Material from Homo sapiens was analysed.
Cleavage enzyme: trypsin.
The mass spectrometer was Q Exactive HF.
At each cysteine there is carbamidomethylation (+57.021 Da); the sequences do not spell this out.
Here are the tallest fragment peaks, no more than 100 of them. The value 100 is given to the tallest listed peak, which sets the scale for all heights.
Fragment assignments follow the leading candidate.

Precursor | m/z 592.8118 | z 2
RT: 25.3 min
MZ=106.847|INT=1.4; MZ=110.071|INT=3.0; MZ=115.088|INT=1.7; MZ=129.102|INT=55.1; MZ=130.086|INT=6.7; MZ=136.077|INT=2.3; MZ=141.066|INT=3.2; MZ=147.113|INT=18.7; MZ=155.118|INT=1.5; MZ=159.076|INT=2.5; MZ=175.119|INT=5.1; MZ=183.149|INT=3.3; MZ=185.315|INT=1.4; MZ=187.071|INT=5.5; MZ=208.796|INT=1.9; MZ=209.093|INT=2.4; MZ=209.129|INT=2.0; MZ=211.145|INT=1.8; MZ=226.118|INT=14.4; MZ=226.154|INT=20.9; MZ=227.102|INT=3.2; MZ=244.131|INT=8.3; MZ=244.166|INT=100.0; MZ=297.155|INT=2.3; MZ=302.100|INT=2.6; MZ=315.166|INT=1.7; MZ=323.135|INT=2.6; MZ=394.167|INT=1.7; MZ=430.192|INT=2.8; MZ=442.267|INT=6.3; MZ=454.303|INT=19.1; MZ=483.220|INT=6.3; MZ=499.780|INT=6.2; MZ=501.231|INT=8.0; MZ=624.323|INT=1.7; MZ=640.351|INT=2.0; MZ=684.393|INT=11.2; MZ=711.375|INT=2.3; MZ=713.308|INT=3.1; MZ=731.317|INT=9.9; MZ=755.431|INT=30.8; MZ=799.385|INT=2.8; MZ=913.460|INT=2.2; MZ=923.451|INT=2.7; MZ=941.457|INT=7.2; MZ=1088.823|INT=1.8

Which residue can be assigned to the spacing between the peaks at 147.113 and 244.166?
gap=97.053; residue=proline (P); residue mass=97.053

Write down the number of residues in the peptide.
The peptide has 11 residues.

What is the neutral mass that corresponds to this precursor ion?
Result 1183.609 Da; calc: (m/z − 1.00728) × 2.

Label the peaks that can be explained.
y1 +K at 147.113; y2 +P at 244.166; y4 +PL at 454.303; y6 +TE at 684.393; y7 +A at 755.431; y8^2 +K at 442.267; y9^2 +D at 499.780; b2 +AD at 187.071; b3 +D at 302.100; b4 +K at 430.192; b5 +A at 501.231; b7 +TE at 731.317; b9 +PL at 941.457; y1-18 at 129.102; y1-17 at 130.086; y2-18 at 226.154; b5-18 at 483.220; b7-18 at 713.308; b9-18 at 923.451; a2 at 159.076; a9 at 913.460; internal-PL-28 at 183.149; internal-EP-18 at 209.093; internal-PL at 211.145; internal-EP at 227.102; internal-DK at 244.131; internal-DKA at 315.166

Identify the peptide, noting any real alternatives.
#1 ADDKATEPLPK: very high

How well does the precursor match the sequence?
m/z (calc) = 592.8115; error = +0.5 ppm.

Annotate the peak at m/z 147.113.
The peak at m/z 147.113 belongs to y1, i.e. the last residue (K), charge 1+.

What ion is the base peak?
It is y2 at m/z 244.166: the last 2 residues (PK), charge 1+.